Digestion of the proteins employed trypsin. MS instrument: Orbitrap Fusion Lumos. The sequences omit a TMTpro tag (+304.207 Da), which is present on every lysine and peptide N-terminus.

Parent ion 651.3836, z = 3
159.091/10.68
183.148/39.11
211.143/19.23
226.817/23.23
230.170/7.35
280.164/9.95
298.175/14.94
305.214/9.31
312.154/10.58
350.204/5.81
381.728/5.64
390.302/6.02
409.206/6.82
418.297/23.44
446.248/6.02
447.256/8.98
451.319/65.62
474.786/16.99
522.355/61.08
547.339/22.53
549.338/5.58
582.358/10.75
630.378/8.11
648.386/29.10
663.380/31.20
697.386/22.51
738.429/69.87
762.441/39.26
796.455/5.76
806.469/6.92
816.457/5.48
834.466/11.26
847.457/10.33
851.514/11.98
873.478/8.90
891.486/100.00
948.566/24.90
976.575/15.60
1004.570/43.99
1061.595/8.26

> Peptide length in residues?
It contains 12 residues.

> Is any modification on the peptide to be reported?
No, none to report.

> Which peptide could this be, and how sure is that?
LETWGLPLSEAK
P(correct): 0.99

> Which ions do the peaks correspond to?
891.486 b5, 738.429 y4, 451.319 y1, 522.355 y2, 1004.570 b6, 183.148 int LP-CO, 648.386 b3, 948.566 y6, 418.297 b1, 547.339 b2, 211.143 int LP, 474.786 y6++, 976.575 a6, 298.175 int PLS, 851.514 y5, 834.466 b4, 159.091 W immonium, 280.164 int PLS-H2O, 305.214 tag ion, 873.478 b5-H2O, 630.378 b3-H2O, 806.469 a4, 390.302 a1, 816.457 b4-H2O
Probably co-isolated: IMNVLGEPVDMK (3+, m/z 652.04): 549.338 b2, 582.358 y2, 663.380 b3, 697.386 y3, 796.455 y4, 1061.595 b7